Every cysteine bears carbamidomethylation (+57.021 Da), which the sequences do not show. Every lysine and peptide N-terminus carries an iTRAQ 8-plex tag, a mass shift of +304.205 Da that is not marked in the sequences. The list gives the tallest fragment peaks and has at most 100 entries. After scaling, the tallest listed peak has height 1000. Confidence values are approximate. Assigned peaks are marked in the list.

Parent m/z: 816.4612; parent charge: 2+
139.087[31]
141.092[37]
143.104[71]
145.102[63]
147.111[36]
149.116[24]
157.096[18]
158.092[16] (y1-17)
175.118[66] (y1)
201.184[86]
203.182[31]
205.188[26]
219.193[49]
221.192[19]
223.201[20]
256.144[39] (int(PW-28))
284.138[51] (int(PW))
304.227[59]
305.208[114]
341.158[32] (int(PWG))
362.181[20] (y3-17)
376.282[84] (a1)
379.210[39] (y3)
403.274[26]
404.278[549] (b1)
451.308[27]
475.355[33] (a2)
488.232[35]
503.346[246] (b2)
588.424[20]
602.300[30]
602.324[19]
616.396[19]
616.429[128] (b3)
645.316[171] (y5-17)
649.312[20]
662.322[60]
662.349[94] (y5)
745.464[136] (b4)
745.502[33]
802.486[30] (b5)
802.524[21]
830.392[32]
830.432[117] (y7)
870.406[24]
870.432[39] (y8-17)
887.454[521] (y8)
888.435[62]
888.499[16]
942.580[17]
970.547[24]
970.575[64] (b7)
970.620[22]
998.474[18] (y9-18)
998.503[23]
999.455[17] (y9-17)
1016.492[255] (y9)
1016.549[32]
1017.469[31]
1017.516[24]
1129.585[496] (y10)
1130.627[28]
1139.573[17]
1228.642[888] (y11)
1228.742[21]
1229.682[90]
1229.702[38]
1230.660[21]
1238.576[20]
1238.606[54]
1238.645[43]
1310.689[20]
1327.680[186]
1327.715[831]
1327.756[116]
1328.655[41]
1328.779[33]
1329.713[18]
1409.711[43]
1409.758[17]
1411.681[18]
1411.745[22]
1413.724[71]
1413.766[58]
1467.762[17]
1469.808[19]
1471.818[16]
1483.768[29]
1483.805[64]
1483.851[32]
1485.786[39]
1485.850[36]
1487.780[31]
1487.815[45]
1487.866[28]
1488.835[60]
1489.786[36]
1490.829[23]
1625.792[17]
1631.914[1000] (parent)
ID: VVLEGPAPWGFR
Posterior probability: 99%
Mods: only the fixed ones
Mass error: -3.7 ppm
Explained intensity: 59%
Residues the ladder does not order: P6-A7, P8-W9, G10-F11

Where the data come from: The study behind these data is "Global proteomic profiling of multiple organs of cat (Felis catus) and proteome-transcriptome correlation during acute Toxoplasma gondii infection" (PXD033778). This sample is of Felis catus origin. Sample details: time: 7 days post-infection. Digestion: trypsin. Data were collected on TripleTOF 5600.